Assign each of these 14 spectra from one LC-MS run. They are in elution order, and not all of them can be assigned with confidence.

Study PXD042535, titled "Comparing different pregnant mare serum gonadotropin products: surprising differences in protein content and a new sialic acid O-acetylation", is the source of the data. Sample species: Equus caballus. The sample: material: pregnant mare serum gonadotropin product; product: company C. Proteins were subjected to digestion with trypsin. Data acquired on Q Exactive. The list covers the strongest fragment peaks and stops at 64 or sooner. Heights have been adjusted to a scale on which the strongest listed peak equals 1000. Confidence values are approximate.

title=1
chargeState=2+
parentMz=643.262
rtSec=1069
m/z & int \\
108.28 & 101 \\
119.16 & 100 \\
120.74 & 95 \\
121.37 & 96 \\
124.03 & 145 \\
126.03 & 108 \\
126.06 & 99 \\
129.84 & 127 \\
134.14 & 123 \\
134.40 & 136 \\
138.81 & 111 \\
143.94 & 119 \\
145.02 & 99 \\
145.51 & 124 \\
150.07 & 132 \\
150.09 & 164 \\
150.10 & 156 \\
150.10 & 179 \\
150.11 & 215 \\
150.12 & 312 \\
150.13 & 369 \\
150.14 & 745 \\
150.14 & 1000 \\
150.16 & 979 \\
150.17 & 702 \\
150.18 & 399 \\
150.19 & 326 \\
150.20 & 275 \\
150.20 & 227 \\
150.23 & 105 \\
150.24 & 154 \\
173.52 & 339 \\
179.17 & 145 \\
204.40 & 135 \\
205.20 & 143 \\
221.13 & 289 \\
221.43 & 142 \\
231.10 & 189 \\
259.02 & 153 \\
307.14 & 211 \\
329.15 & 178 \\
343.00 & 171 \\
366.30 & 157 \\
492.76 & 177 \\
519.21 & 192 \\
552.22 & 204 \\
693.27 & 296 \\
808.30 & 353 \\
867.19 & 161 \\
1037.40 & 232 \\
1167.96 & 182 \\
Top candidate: FTTQDC(+57.02)PEC(+57.02)K, likely
Precursor neutral mass: 1284.509 Da
Assignments:
| m/z | ion |
|---|---|
| 808.30 | y6 |
| 693.27 | y5 |
| 221.13 | a2 |
| 1037.40 | y8 |
| 307.14 | y2 |
| 519.21 | y8++ |

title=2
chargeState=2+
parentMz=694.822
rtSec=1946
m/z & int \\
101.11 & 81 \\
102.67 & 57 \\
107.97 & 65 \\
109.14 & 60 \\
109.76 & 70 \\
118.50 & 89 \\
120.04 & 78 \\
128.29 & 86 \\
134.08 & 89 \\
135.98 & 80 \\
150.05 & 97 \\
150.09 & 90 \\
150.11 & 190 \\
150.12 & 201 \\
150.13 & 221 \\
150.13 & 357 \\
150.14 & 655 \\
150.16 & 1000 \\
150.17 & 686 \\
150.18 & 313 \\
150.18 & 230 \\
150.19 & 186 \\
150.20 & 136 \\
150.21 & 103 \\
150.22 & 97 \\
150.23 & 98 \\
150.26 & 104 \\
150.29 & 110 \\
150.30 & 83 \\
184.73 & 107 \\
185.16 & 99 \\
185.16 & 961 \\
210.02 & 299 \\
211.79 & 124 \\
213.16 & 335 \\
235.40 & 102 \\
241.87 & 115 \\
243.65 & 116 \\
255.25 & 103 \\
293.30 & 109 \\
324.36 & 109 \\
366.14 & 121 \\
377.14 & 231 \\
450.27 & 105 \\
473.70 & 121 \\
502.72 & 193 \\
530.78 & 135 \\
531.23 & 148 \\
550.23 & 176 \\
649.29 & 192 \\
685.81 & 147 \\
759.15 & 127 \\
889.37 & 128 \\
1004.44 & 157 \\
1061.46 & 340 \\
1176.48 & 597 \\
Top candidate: VLDGPEEVEC(+57.02)NK, likely
Precursor neutral mass: 1387.629 Da
Assignments:
| m/z | ion |
|---|---|
| 185.16 | a2 |
| 1176.48 | y10 |
| 1061.46 | y9 |
| 213.16 | b2 |
| 502.72 | y8++ |
| 649.29 | y5 |
| 550.23 | y4 |
| 1004.44 | y8 |
| 531.23 | y9++ |
| 685.81 | precursor-H2O++ |
| 889.37 | y7-H2O |

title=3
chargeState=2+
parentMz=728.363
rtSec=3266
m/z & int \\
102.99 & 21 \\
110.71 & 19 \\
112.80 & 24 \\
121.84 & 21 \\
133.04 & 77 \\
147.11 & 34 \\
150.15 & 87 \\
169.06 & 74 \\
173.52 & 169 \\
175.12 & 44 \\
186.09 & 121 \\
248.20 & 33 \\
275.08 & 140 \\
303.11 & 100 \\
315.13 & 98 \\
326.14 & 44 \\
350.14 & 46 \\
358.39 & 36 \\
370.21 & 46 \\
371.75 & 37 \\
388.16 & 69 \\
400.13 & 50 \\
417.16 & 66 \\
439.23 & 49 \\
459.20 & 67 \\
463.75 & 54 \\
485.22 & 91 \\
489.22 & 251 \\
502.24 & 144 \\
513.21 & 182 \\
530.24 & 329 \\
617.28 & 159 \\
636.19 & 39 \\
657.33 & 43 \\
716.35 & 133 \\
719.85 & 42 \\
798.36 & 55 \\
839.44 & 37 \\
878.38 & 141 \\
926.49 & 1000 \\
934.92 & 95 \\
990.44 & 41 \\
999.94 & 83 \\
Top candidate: AAC(+57.02)NLPIVQGPC(+57.02)R, near certain
Formula: C60H102N20O18S2
Precursor neutral mass: 1454.711 Da
Residues whose order the peaks leave open: P6-I7, G10-C12
Assignments:
| m/z | ion |
|---|---|
| 926.49 | y8 |
| 530.24 | b5 |
| 489.22 | y4 |
| 513.21 | b5-NH3 |
| 617.28 | y5 |
| 502.24 | a5 |
| 275.08 | int C(+57.02)N |
| 716.35 | y6 |
| 186.09 | int QG |
| 303.11 | b3 |
| 485.22 | int C(+57.02)NLP |
| 133.04 | imm. C(cam) |
| 388.16 | int C(+57.02)NL |
| 459.20 | int AC(+57.02)NL |
| 417.16 | b4 |
| 463.75 | y8++ |
| 400.13 | b4-NH3 |
| 175.12 | y1 |
| 657.33 | y11++ |
| 719.85 | precursor-NH3++ |
| 839.44 | b8 |

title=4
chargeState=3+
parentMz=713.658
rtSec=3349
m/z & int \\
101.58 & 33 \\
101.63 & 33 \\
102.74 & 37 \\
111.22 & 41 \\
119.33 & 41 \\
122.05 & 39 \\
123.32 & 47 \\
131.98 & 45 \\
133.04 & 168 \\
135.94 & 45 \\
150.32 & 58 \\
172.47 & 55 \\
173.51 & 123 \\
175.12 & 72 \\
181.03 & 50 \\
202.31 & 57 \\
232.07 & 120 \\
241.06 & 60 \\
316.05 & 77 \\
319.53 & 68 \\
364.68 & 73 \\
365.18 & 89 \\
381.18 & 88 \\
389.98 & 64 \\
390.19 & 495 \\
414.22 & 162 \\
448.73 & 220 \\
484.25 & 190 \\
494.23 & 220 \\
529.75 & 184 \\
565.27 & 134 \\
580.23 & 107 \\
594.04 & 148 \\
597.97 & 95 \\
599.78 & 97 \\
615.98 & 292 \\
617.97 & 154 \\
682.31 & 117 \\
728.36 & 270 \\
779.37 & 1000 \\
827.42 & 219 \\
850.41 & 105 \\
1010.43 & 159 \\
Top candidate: PGTATSNVVC(+57.02)AAC(+57.02)APGTFSDR, very likely
Formula: C87H139N27O32S2
Precursor neutral mass: 2137.952 Da
Residues whose order the peaks leave open: P1-V8, C10-A12, G16-D20
Assignments:
| m/z | ion |
|---|---|
| 779.37 | y7 |
| 390.19 | y7++ |
| 728.36 | b8 |
| 827.42 | b9 |
| 133.04 | imm. C(cam) |
| 1010.43 | y9 |
| 232.07 | int C(+57.02)A |
| 682.31 | y6 |
| 850.41 | y8 |
| 381.18 | y7-H2O++ |
| 175.12 | y1 |

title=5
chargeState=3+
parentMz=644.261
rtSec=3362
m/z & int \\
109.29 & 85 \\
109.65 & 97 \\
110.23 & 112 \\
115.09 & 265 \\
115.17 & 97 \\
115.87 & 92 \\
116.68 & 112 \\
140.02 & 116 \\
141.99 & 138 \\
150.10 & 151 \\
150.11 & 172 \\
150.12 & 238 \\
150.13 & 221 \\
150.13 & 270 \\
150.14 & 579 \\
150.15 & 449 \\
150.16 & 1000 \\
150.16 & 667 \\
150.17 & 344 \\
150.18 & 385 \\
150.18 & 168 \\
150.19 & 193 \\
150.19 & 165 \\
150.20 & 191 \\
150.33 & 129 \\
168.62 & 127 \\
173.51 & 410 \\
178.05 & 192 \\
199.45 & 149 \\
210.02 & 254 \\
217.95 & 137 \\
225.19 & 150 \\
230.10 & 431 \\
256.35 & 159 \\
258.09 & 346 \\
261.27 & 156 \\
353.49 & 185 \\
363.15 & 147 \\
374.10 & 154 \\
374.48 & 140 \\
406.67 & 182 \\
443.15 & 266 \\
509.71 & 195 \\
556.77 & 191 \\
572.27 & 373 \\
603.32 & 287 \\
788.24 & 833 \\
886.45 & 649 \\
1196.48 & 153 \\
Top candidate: C(+57.02)HDC(+57.02)SQPC(+57.02)PWPMVEK, toss-up
Precursor neutral mass: 1929.761 Da
Assignments:
| m/z | ion |
|---|---|
| 788.24 | b6 |
| 886.45 | y7 |
| 572.27 | y9++ |
| 603.32 | y5 |
| 443.15 | b7++ |

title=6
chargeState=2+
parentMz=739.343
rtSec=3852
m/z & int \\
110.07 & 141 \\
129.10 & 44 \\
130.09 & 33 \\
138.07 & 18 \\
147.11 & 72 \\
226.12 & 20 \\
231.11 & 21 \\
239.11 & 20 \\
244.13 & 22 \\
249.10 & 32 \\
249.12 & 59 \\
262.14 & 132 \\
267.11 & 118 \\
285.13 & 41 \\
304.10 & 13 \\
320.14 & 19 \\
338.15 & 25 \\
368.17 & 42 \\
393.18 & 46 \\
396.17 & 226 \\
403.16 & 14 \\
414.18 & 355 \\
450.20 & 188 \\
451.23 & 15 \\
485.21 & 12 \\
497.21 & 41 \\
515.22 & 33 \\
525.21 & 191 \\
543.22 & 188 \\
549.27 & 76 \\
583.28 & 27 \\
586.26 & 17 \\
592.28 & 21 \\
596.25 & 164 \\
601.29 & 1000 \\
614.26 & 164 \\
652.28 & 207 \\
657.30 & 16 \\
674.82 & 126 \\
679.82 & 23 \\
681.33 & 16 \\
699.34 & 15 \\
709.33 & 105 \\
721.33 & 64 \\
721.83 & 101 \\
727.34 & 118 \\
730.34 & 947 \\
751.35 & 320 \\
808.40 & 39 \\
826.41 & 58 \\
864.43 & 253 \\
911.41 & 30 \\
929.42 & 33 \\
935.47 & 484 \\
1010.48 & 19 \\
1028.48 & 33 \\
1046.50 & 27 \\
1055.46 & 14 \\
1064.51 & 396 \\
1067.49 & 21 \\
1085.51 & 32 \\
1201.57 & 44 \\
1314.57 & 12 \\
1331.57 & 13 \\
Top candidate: EFHEAIVCVGMDK, near certain
Formula: C64H100N16O20S2
Precursor neutral mass: 1476.671 Da
Residues whose order the peaks leave open: none
Assignments:
| m/z | ion |
|---|---|
| 601.29 | y11++ |
| 730.34 | precursor-H2O++ |
| 935.47 | y9 |
| 1064.51 | y10 |
| 414.18 | b3 |
| 751.35 | y7 |
| 864.43 | y8 |
| 396.17 | b3-H2O |
| 652.28 | y6 |
| 525.21 | b4-H2O |
| 543.22 | b4 |
| 450.20 | y4 |
| 596.25 | b5-H2O |
| 614.26 | b5 |
| 110.07 | imm. H |
| 262.14 | y2 |
| 674.82 | y12++ |
| 727.34 | b6 |
| 267.11 | int HE |
| 709.33 | b6-H2O |
| 549.27 | y5 |
| 147.11 | y1 |
| 249.12 | a2 |
| 826.41 | b7 |
| 393.18 | y3 |
| 129.10 | y1-H2O |
| 1201.57 | y11 |
| 285.13 | int FH |
| 808.40 | b7-H2O |
| 929.42 | b8 |
| 130.09 | y1-NH3 |
| 1028.48 | b9 |
| 515.22 | a4 |
| 249.10 | int HE-H2O |
| 1085.51 | b10 |
| 911.41 | b8-H2O |
| 1046.50 | y10-H2O |
| 338.15 | int HEA |
| 244.13 | y2-H2O |
| 592.28 | y11-H2O++ |
| 1067.49 | b10-H2O |
| 239.11 | int HE-CO |
| 320.14 | int HEA-H2O |
| 1010.48 | b9-H2O |
| 586.26 | a5 |
| 451.23 | int HEAI |
| 699.34 | a6 |
| 403.16 | int VGMD |
| 1331.57 | b12 |
| 304.10 | int GMD |
| 485.21 | int FHEA |

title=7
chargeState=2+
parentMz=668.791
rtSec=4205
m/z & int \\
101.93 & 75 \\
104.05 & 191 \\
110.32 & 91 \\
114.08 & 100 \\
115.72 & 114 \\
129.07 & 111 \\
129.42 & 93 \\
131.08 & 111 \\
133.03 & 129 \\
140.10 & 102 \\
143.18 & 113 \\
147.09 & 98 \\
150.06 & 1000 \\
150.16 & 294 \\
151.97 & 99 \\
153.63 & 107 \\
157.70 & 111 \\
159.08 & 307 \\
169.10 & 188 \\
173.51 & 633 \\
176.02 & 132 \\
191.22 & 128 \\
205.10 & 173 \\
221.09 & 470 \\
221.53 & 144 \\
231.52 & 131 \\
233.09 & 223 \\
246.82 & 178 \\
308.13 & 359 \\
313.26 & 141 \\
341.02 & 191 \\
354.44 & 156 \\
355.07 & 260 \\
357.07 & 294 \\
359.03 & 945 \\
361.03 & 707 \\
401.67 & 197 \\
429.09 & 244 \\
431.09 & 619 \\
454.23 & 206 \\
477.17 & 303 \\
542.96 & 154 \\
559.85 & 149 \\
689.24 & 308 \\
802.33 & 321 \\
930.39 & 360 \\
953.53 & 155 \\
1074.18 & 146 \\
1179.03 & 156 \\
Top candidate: MTEDPDLQVSAM, near certain
Formula: C54H89N13O22S2
Precursor neutral mass: 1335.567 Da
Residues whose order the peaks leave open: M1-T2, E3-D4, P5-D6
Assignments:
| m/z | ion |
|---|---|
| 150.06 | y1 |
| 221.09 | y2 |
| 930.39 | b8 |
| 308.13 | y3 |
| 802.33 | b7 |
| 689.24 | b6 |
| 477.17 | b4 |
| 233.09 | b2 |
| 454.23 | int PDLQ |
| 104.05 | imm. M |
| 205.10 | a2 |

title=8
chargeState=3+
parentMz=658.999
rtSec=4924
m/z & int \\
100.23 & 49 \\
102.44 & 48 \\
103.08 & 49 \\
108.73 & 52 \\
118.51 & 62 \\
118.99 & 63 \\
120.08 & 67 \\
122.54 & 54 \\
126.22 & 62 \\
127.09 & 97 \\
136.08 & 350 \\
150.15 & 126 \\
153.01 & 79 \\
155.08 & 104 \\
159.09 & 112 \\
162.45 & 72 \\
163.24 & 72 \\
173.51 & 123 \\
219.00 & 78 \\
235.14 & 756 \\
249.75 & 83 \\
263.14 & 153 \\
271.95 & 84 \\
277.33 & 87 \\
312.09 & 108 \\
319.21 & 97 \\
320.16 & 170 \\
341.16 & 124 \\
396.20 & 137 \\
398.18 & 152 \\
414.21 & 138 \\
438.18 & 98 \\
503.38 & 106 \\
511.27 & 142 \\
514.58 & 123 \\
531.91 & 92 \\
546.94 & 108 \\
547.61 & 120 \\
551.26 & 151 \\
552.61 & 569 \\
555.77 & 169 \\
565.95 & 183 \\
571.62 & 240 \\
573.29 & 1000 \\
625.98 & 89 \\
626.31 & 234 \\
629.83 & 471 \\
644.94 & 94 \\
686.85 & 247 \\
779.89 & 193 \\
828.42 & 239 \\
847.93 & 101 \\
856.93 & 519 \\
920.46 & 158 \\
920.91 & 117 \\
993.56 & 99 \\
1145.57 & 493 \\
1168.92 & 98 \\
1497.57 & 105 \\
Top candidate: VYGPWNLPQSGYSHLTR, very likely
Formula: C91H131N25O25
Precursor neutral mass: 1973.975 Da
Residues whose order the peaks leave open: P8-Q9, S10-R17
Assignments:
| m/z | ion |
|---|---|
| 573.29 | y10++ |
| 235.14 | a2 |
| 552.61 | y14+++ |
| 856.93 | y15++ |
| 1145.57 | y10 |
| 629.83 | y11++ |
| 136.08 | imm. Y |
| 686.85 | y12++ |
| 571.62 | y15+++ |
| 828.42 | y14++ |
| 779.89 | y13++ |
| 320.16 | b3 |
| 920.46 | y8 |
| 263.14 | b2 |
| 398.18 | int PWN |
| 511.27 | int PWNL |
| 341.16 | int GPW |
| 159.09 | imm. W |
| 155.08 | int GP |
| 847.93 | y15-H2O++ |
| 127.09 | int GP-CO |
| 625.98 | y16+++ |

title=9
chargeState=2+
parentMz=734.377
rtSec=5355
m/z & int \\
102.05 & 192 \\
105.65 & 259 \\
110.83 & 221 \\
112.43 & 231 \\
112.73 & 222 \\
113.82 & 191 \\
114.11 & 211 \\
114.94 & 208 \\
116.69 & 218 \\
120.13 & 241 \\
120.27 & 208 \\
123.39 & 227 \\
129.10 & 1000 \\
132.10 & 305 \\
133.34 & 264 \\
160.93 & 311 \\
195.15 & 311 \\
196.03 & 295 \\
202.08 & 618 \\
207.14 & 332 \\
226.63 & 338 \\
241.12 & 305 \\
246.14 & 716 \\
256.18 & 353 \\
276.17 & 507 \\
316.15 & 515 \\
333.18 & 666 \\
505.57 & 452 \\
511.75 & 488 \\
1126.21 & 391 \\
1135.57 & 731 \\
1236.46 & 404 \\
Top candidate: KFPSGTFEQISNL, very likely
Formula: C67H102N16O21
Precursor neutral mass: 1466.739 Da
Residues whose order the peaks leave open: K1-F2, P3-Q9
Assignments:
| m/z | ion |
|---|---|
| 1135.57 | b10 |
| 246.14 | y2 |
| 333.18 | y3 |
| 316.15 | y3-NH3 |
| 276.17 | b2 |
| 511.75 | b9++ |
| 132.10 | y1 |

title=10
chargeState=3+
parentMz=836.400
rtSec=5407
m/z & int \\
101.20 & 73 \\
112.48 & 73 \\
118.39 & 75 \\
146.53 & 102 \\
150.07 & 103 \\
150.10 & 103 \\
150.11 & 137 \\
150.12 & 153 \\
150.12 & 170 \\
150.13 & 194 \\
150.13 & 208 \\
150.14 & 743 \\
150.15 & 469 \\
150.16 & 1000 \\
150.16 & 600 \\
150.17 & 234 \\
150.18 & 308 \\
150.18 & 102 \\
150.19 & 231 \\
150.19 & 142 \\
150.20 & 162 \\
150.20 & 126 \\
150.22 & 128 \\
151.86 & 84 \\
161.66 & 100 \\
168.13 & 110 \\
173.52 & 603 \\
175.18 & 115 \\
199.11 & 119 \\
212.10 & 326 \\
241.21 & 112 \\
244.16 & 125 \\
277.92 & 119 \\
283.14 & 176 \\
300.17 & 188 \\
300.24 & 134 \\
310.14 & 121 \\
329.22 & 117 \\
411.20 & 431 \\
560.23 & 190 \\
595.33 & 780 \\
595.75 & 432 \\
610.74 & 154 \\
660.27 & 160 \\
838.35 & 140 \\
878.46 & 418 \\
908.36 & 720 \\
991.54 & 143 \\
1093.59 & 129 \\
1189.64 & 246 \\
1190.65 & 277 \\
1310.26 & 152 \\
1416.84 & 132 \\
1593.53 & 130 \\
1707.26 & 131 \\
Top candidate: DC(+57.02)SHPPDVPNAQPTLGELTSFPK, very likely
Formula: C109H167N29O37S
Precursor neutral mass: 2506.178 Da
Residues whose order the peaks leave open: D1-V8, P9-N10, P13-T14, G16-F21, P22-K23
Assignments:
| m/z | ion |
|---|---|
| 595.33 | y11++ |
| 908.36 | b8 |
| 595.75 | b11++ |
| 411.20 | int PNAQ |
| 878.46 | y8 |
| 1190.65 | y11 isotope |
| 1189.64 | y11 |
| 560.23 | b10++ |
| 283.14 | int PNA |
| 991.54 | y9 |
| 244.16 | y2 |
| 310.14 | int PPD |

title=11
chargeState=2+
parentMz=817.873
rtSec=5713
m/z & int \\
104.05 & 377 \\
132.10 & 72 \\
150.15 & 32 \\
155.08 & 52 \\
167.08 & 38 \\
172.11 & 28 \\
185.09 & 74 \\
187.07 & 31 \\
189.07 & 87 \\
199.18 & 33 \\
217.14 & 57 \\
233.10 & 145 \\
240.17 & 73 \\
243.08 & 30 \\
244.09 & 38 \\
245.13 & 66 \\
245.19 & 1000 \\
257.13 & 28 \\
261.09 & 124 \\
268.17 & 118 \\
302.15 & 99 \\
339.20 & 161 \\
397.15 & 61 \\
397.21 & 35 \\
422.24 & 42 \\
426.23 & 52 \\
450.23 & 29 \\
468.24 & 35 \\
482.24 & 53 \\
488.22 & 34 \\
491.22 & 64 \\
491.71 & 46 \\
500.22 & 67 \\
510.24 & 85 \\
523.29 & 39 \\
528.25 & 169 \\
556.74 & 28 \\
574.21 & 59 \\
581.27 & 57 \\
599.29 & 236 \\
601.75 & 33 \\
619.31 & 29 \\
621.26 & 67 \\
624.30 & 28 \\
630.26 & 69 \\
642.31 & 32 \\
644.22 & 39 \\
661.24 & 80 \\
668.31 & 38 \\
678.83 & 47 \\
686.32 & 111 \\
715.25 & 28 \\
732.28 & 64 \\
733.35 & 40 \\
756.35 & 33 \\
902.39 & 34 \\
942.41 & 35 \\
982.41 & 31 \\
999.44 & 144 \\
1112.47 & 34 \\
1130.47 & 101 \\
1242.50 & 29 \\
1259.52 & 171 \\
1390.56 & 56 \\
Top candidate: EMPGLASSENGEGMLL, near certain
Formula: C67H111N17O26S2
Precursor neutral mass: 1633.731 Da
Residues whose order the peaks leave open: E1-M2, P3-L5, S8-E9, G11-G13
Assignments:
| m/z | ion |
|---|---|
| 245.19 | y2 |
| 104.05 | imm. M |
| 599.29 | b6 |
| 1259.52 | b13 |
| 528.25 | b5 |
| 339.20 | int PGLA |
| 233.10 | a2 |
| 261.09 | b2 |
| 268.17 | int PGL |
| 686.32 | b7 |
| 302.15 | int GML |
| 189.07 | int GM |
| 510.24 | b5-H2O |
| 132.10 | y1 |
| 245.13 | int ML |
| 397.15 | b4-H2O |
| 217.14 | int ML-CO |
| 581.27 | b6-H2O |
| 1390.56 | b14 |
| 426.23 | int PGLAS |
| 155.08 | int PG |
| 733.35 | y7 |
| 668.31 | b7-H2O |
| 244.09 | int EN |
| 902.39 | b9 |
| 187.07 | int GE |
| 243.08 | b2-H2O |
| 619.31 | y6 |
| 1242.50 | b13-NH3 |

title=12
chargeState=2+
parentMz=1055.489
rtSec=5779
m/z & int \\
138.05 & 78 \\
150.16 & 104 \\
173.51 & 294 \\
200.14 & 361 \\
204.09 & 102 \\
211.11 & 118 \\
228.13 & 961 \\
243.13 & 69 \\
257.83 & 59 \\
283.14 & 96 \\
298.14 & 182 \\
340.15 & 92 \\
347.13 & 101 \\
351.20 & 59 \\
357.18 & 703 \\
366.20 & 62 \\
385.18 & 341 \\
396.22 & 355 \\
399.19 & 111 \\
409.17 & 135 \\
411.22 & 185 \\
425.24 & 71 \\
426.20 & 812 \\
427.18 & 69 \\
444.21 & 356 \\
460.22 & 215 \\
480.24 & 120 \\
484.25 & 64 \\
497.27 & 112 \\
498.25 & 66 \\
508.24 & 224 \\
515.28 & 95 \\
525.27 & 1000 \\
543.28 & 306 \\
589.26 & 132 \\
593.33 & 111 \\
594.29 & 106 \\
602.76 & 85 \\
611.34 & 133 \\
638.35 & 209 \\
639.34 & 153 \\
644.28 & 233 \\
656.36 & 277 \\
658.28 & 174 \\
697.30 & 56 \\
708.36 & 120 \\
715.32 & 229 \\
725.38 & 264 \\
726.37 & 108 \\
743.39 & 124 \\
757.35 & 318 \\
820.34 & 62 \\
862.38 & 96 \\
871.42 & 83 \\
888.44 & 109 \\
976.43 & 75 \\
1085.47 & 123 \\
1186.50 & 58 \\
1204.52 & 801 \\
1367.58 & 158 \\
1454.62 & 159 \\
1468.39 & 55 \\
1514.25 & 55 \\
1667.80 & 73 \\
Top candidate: NLESVLSYPMNFAC(+57.02)VHQT, near certain
Formula: C92H140N24O29S2
Precursor neutral mass: 2108.963 Da
Residues whose order the peaks leave open: N1-L2, P9-M10, H16-T18
Assignments:
| m/z | ion |
|---|---|
| 525.27 | b5-H2O |
| 228.13 | b2 |
| 426.20 | b4-H2O |
| 1204.52 | y10 |
| 357.18 | b3 |
| 200.14 | a2 |
| 444.21 | b4 |
| 385.18 | y3 |
| 543.28 | b5 |
| 656.36 | b6 |
| 725.38 | b7-H2O |
| 644.28 | y5 |
| 715.32 | y6 |
| 638.35 | b6-H2O |
| 1454.62 | y12 |
| 1367.58 | y11 |
| 639.34 | b6-NH3 |
| 743.39 | b7 |
| 211.11 | b2-NH3 |
| 888.44 | b8-H2O |
| 726.37 | b7-NH3 |
| 862.38 | y7 |
| 515.28 | a5 |
| 340.15 | b3-NH3 |
| 602.76 | y10++ |
| 976.43 | y8 |
| 427.18 | b4-NH3 |
| 243.13 | int LE |
| 484.25 | y4 |
| 1186.50 | y10-H2O |

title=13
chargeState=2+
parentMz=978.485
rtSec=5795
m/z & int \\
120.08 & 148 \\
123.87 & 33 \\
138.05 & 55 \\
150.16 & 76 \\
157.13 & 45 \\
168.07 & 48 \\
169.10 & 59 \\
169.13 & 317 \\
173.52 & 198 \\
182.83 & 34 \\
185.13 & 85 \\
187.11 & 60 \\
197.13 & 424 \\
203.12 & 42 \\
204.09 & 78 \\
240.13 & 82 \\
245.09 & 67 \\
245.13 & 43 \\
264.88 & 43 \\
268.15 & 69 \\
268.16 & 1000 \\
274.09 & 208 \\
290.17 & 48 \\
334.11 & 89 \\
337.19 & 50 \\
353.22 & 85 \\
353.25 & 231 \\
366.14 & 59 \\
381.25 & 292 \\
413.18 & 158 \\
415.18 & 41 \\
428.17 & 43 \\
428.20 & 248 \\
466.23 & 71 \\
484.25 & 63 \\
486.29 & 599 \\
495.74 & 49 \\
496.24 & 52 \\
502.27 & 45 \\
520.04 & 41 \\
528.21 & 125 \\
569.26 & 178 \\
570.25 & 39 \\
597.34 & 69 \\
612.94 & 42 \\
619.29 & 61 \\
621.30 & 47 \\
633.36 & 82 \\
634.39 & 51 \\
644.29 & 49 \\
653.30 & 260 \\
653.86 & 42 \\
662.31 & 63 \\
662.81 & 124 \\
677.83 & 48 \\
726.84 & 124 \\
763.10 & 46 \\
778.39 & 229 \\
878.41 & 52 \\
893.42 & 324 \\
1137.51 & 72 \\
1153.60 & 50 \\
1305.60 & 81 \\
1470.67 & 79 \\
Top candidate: LPGC(+57.02)PPGVDPM(+15.99)VSFPVALS, very likely
Formula: C88H138N20O26S2
Precursor neutral mass: 1954.955 Da
Residues whose order the peaks leave open: L1-G3, P5-V8, P10-M11, V12-S13, P15-V16, A17-S19
Assignments:
| m/z | ion |
|---|---|
| 268.16 | b3 |
| 486.29 | y5 |
| 893.42 | b9 |
| 381.25 | int PVAL |
| 428.20 | b4 |
| 778.39 | b8 |
| 120.08 | imm. F |
| 633.36 | y6 |
| 1305.60 | b13-H2O |
| 1470.67 | b14 |
| 1137.51 | b11 |
| 466.23 | int PPGVD |
| 290.17 | y3 |

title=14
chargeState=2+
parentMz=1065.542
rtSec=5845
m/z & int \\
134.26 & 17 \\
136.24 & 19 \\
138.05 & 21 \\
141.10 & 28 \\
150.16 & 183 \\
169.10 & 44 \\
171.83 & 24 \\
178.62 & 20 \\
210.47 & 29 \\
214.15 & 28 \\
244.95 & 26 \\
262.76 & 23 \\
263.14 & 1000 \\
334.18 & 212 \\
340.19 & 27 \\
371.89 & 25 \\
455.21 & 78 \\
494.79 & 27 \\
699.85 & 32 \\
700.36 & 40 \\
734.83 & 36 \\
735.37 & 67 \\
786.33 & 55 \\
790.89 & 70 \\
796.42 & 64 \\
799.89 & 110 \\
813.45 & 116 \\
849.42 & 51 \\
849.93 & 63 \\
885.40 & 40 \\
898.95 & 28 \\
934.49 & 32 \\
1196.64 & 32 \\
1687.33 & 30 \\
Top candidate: QLESNKIPELDMAEVVAPF, very likely
Formula: C95H152N22O31S
Precursor neutral mass: 2129.069 Da
Residues whose order the peaks leave open: Q1-K6, P8-M12, P18-F19
Assignments:
| m/z | ion |
|---|---|
| 263.14 | y2 |
| 334.18 | y3 |
| 813.45 | b7 |
| 799.89 | b14++ |
| 455.21 | int PELD |
| 790.89 | b14-H2O++ |
| 735.37 | b13++ |
| 796.42 | b7-NH3 |
| 849.93 | b15++ isotope |
| 849.42 | b15++ |
| 169.10 | int AP |
| 700.36 | b6 |
| 699.85 | b12++ |
| 934.49 | b17++ |
| 214.15 | a2 |
| 898.95 | b16++ |
| 141.10 | int AP-CO |
| 340.19 | int IPE |